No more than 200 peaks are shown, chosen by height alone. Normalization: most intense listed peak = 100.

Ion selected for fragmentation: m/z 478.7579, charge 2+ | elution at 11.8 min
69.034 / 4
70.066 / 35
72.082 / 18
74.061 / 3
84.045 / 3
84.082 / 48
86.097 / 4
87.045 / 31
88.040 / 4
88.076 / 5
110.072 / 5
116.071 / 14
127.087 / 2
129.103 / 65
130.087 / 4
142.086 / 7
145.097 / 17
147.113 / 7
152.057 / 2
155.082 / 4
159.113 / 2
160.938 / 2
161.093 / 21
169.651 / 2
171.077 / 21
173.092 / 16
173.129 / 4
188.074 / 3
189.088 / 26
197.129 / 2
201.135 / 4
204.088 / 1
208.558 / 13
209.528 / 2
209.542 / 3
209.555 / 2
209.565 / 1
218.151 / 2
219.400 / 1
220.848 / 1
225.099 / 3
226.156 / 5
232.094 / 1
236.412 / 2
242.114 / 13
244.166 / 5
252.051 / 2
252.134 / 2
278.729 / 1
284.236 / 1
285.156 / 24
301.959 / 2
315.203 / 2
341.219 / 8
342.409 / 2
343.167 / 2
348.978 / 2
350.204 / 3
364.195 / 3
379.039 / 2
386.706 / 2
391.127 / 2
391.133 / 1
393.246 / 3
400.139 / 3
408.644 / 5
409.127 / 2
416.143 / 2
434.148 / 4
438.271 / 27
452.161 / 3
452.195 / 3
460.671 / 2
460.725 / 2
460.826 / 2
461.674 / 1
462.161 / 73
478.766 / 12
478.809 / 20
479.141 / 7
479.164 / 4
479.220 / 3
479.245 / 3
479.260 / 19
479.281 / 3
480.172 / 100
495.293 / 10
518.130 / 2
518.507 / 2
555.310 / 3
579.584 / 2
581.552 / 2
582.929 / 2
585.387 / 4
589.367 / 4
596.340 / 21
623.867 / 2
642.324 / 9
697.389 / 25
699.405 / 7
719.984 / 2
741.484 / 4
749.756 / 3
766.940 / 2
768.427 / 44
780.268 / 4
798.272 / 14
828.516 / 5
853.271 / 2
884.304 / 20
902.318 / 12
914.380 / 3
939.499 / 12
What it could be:
1. STATTGPPPK 0.99
Formula: C41H69N11O15 | Precursor error: +4.0 ppm | Intensity explained: 38% | Bond coverage: 8 of 9 | Organism: Homo sapiens | Observed mass: 955.501 Da
Marked peaks: 147.11 is y(1)+; 244.17 is y(2)+; 341.22 is y(3)+; 438.27 is y(4)+; 495.29 is y(5)+; 596.34 is y(6)+; 697.39 is y(7)+; 768.43 is y(8)+; 189.09 is b(2)+; 129.10 is y(1)-H2O+; 130.09 is y(1)-NH3+; 226.16 is y(2)-H2O+; 171.08 is b(2)-H2O+; 242.11 is b(3)-H2O+; 161.09 is a(2)+; 252.13 is int(GPP); 70.07 is imm. P; 74.06 is imm. T; 84.08 is imm. K-NH3

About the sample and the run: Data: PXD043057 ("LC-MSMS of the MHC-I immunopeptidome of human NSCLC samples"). Source species: Homo sapiens. Sample preparation did not include digestion with a protease. The instrument in this experiment was orbitrap.